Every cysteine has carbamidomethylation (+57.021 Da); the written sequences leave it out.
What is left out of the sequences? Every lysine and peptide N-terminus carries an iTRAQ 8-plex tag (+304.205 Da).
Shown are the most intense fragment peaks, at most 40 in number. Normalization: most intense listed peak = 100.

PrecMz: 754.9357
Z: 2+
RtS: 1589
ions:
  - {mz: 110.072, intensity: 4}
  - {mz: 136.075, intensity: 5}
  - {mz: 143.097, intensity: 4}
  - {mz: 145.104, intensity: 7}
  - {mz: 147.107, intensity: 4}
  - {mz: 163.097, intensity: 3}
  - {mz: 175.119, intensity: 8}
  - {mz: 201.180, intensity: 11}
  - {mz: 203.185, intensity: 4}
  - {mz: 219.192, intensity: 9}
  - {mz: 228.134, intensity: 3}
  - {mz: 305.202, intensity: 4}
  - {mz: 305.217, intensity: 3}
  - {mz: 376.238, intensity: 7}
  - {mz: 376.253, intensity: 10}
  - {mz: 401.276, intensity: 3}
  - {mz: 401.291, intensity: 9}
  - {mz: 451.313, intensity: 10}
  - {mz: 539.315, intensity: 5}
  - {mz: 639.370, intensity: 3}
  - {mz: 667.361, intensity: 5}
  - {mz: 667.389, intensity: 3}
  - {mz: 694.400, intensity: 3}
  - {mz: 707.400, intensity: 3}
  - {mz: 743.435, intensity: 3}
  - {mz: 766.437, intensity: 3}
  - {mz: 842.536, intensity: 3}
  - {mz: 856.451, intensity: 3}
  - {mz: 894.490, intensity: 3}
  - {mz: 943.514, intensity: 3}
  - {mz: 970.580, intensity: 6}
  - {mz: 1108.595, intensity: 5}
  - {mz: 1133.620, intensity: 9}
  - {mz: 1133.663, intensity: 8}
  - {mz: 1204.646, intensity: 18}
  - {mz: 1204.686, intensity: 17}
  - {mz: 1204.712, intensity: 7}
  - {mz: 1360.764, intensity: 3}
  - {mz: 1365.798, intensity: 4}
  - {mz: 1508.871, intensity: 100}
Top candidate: AYQVQVDLLR - confident
Mass error: -6.4 ppm
Matched intensity: 60%
Bond coverage: 7 of 9
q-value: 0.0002
Order taken from the database: V6-D7
Peak labels:
y1	175.119
y3	401.291
y6	743.435
y8	970.580
y9	1133.620
b1	376.253
b2	539.315
b3	667.361
b4	766.437
b5	894.490
b7	1108.595
b8-NH3	1204.646
a3	639.370
precursor	1508.871
imm. Y	136.075

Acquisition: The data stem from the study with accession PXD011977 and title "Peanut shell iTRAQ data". The specimen is from Arachis hypogaea. Sample conditions: run type: fraction series; material: shell; extract: high-pH reversed-phase peptide fraction; itraq channels: mixed treatment conditions. The digestion used trypsin. The measurements were made on TripleTOF 5600.